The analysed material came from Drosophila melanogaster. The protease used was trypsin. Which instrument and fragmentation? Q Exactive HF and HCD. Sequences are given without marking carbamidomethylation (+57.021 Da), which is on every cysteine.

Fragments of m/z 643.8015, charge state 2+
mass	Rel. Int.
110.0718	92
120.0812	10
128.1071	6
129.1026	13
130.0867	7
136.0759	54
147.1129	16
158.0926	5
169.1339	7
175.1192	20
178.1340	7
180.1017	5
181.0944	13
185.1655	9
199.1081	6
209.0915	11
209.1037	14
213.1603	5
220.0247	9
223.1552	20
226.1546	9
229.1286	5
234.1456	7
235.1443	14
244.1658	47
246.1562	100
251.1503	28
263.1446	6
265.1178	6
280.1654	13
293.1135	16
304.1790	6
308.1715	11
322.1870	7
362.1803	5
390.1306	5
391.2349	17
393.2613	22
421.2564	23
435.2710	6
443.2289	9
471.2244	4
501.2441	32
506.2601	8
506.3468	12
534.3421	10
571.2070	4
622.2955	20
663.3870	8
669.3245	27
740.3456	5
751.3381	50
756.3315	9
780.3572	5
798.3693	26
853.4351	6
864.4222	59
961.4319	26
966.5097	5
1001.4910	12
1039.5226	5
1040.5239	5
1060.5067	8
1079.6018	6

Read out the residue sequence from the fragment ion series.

The precursor m/z of 643.8015 at charge 2+ translates to a neutral mass of 1285.588 Da.

y ions, from the C-terminus, starting at water plus a proton (19.018):
y1 147.1129: +128.0951 = K
y2 244.1658: +97.0529 = P
y3 391.2349: +147.0691 = F
y4 506.2601: +115.0252 = D
y5 669.3245: +163.0644 = Y
y6 798.3693: +129.0448 = E
y7 961.4319: +163.0626 = Y
y8 1060.5067: +99.0748 = V
Last y ion to whole peptide (MH+): 226.09 = a gap (could be E + P, in either order)

The steps fix (226.09 Da)VYEYDFPK, where a mass stands for residues that they leave open.

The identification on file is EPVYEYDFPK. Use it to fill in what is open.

226.09 = EP (calculated 226.095)
Its calculated mass is 1285.587 Da, and the precursor gives 1285.588.

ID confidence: 99%
Ion assignments:
| m/z | ion |
|---|---|
| 120.0812 | F immonium |
| 129.1026 | y1-H2O |
| 130.0867 | y1-NH3 |
| 136.0759 | Y immonium |
| 147.1129 | y1 |
| 199.1081 | a2 |
| 209.0915 | b2-H2O |
| 226.1546 | y2-H2O |
| 244.1658 | y2 |
| 391.2349 | y3 |
| 471.2244 | b4-H2O |
| 506.2601 | y4 |
| 571.2070 | int(YEYD) |
| 669.3245 | y5 |
| 780.3572 | y6-H2O |
| 798.3693 | y6 |
| 961.4319 | y7 |
| 1060.5067 | y8 |